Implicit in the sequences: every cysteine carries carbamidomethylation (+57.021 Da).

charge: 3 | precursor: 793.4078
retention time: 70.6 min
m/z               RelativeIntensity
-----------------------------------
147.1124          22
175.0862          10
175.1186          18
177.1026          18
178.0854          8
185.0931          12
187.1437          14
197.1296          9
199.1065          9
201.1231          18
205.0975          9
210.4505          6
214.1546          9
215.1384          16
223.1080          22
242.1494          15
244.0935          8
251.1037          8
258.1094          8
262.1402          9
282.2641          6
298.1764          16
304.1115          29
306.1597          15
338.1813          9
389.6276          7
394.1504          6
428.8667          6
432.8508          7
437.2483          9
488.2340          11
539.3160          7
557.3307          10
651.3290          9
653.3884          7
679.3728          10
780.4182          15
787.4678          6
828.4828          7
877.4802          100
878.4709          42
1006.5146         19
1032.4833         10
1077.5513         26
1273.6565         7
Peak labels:
y1	175.12
y2	338.18
y3	437.25
y5	679.37
y6	780.42
y7	877.48
y8	1006.51
y9	1077.55
b2	215.14
b5	557.33
b8	828.48
b2-H2O	197.13
b3-H2O	298.18
b5-H2O	539.32
b6-NH3	653.39
a2	187.14
PT internal	199.11
LS internal	201.12
LQ-CO internal	214.15
LQ internal	242.15
DQ internal	244.09
QE internal	258.11
Sequence: ITTLQLSATDQEAEPTELVYR (0.99)
Modifications: none
Precursor mass error: +0.1 ppm
Share of listed intensity explained: 56%
Protein: Fraser extracellular matrix complex subunit 1 (FRAS1, F1N740)
Residues: 2216-2236
Protein's organism: Bos taurus
Measured neutral mass: 2377.202 Da

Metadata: Sample source (organism): Bos taurus. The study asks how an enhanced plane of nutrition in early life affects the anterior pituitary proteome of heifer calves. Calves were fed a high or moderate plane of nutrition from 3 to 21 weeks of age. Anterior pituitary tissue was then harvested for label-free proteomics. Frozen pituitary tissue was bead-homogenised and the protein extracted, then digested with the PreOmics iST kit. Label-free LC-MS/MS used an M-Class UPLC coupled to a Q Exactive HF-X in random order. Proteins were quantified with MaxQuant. Proteins were subjected to digestion with trypsin. Fragmentation = HCD.